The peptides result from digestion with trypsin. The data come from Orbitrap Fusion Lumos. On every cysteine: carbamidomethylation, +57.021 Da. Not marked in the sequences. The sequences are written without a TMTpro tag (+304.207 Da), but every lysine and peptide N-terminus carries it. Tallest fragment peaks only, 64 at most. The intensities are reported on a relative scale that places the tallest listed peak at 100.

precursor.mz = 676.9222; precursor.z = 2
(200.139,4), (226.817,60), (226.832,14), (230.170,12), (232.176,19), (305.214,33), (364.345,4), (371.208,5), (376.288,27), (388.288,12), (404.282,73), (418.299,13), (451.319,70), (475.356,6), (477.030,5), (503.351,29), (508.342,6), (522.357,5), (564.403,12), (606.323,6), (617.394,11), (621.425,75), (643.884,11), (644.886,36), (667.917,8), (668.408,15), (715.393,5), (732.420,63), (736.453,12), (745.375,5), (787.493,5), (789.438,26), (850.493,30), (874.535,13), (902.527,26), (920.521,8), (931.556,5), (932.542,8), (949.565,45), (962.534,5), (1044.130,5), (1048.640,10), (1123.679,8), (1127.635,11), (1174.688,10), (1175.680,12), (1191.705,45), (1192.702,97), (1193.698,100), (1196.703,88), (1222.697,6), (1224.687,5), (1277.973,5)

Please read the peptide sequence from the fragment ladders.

A precursor at m/z 676.9222 with charge 2+ means a neutral mass of 1351.830 Da.

y ladder from the C-terminus, baseline water + proton = 19.018:
y1 451.319: +432.301 = K(+304.21)
y2 564.403: +113.084 = L/I
y3 621.425: +57.022 = G
y4 736.453: +115.028 = D
y5 850.493: +114.040 = N
y6 949.565: +99.072 = V
Subtracting the last y ion from MH+: 403.27 = V with the terminal +304.21

Stepping through the b ions from the N-terminus, beginning from a proton (1.007):
b1 404.282: +403.275 = V with the terminal +304.21
b2 503.351: +99.069 = V
b3 617.394: +114.043 = N
b4 732.420: +115.026 = D
b5 789.438: +57.018 = G
b6 902.527: +113.089 = L/I
(MH+ - H2O) less the final b ion: 432.30 = K(+304.21)

It matches VVNDGIK, which is 1351.832 Da by calculation. Telling L from I takes more than these masses.

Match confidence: 99%
Fragment ions:
cleaved tag: 305.21
a1: 376.29
b1: 404.28
y1: 451.32
a2: 475.36
b2: 503.35
y2: 564.40
b3: 617.39
y3: 621.43
precursor-H2O(2+): 667.92
precursor-NH3(2+): 668.41
b4-NH3: 715.39
b4: 732.42
y4: 736.45
b5: 789.44
y5: 850.49
a6: 874.54
b6: 902.53
y6-H2O: 931.56
y6-NH3: 932.54
y6: 949.57